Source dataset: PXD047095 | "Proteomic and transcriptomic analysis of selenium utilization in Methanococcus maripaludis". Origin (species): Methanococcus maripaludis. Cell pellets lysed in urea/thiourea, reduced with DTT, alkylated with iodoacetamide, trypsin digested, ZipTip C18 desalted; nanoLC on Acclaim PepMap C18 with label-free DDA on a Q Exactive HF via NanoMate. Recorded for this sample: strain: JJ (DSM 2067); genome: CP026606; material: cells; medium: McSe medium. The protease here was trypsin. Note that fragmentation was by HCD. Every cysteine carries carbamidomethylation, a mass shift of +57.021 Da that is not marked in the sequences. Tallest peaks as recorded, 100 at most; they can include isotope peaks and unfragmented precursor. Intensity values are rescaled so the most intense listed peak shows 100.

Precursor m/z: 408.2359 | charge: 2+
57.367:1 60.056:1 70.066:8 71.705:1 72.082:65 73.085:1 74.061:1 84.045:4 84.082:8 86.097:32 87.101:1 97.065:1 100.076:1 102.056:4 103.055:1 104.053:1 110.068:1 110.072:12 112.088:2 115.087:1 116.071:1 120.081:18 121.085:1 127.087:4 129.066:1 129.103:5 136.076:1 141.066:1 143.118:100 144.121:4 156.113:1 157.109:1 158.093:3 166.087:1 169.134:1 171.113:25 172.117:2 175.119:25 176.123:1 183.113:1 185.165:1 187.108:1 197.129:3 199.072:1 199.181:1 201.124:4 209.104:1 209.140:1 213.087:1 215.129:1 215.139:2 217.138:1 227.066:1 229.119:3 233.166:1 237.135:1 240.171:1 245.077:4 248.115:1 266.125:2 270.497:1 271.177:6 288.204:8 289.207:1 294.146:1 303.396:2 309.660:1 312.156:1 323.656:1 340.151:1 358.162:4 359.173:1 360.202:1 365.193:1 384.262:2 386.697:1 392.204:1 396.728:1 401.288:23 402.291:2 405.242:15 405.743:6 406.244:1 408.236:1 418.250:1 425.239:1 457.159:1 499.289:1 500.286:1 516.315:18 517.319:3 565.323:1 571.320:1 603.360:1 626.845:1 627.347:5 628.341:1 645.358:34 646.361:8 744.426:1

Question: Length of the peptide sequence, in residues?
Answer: 7 residues in total.

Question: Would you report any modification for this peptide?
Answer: No, none.

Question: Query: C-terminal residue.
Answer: Arginine, written R.

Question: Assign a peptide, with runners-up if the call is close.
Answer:
1) AVEDILR - very strong

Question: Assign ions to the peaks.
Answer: 175.119: y1, 288.204: y2, 401.288: y3, 516.315: y4, 645.358: y5, 744.426: y6, 171.113: b2, 157.109: y1-H2O, 158.093: y1-NH3, 271.177: y2-NH3, 384.262: y3-NH3, 499.289: y4-NH3, 627.347: y5-H2O, 143.118: a2, 408.236: precursor^2, 201.124: internal VE-CO, 227.066: internal ED-H2O, 229.119: internal VE, 245.077: internal ED, 340.151: internal EDI-H2O, 358.162: internal EDI, 72.082: Imm-V, 84.045: Imm-E-H2O, 86.097: Imm-L/I, 102.056: Imm-E, 112.088: Imm-R-NH3, 73.085: Imm-V iso1, 87.101: Imm-L/I iso1, 144.121: a2 iso1, 172.117: b2 iso1, 176.123: y1 iso1, 289.207: y2 iso1, 402.291: y3 iso1, 517.319: y4 iso1, 646.361: y5 iso1

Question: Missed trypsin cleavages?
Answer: No, none.